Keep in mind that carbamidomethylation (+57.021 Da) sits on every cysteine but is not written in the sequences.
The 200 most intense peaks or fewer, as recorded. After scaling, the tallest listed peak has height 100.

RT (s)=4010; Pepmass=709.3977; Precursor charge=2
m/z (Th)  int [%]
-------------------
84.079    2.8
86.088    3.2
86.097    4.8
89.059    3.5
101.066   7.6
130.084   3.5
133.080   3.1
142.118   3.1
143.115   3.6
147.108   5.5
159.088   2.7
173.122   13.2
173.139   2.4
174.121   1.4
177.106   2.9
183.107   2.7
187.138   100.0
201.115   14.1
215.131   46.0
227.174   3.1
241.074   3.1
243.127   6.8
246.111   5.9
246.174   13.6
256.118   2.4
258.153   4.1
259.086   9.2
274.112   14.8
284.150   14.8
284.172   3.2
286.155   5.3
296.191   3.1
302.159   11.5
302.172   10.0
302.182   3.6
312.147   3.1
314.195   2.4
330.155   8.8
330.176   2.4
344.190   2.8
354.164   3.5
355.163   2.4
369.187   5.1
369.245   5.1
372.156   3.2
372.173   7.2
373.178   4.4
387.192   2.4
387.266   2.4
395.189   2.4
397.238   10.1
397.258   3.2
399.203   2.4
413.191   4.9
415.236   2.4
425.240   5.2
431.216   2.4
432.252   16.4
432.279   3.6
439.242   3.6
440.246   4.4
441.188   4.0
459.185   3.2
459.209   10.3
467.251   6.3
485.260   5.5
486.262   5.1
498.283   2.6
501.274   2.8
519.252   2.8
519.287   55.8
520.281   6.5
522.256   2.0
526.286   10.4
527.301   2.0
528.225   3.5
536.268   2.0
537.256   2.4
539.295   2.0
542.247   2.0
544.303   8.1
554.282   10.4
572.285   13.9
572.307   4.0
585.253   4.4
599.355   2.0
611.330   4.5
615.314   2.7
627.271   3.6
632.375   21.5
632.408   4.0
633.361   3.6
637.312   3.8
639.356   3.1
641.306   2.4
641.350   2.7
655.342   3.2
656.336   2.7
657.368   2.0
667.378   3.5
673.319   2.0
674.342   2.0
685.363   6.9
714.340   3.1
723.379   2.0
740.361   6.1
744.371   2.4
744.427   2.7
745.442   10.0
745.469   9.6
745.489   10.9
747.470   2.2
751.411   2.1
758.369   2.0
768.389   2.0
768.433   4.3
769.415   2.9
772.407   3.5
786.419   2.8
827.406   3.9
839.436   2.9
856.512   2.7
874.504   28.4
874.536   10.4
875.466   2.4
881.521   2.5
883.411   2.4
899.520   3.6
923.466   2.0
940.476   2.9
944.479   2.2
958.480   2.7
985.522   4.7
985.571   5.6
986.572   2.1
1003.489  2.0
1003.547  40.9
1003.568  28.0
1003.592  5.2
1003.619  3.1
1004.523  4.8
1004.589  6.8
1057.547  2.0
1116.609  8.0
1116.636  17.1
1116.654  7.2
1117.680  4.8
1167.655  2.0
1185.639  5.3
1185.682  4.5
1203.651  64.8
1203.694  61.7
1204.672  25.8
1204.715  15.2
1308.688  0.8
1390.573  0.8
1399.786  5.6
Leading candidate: TLSLEELISWVK
ID confidence: 99%
Mods: none
Monoisotopic mass: 1416.7864 Da
Share of listed intensity explained: 28%
Bonds covered: 7 of 11
Residues whose order the peaks leave open: T1-L2, S9-K12
Matched peaks: 519.29 [y4], 632.38 [y5], 745.47 [y6], 874.50 [y7], 1003.55 [y8], 1116.64 [y9], 1203.65 [y10], 302.17 [b3], 544.30 [b5], 786.42 [b7], 899.52 [b8], 130.08 [y1-NH3], 415.24 [y3-NH3], 501.27 [y4-H2O], 985.52 [y8-H2O], 1185.64 [y10-H2O], 397.24 [b4-H2O], 526.29 [b5-H2O], 655.34 [b6-H2O], 459.21 [internal SLEE], 485.26 [internal LEEL], 86.10 [Imm-L/I]

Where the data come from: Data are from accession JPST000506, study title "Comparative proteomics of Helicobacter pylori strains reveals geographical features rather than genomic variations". Protein cleavage by trypsin.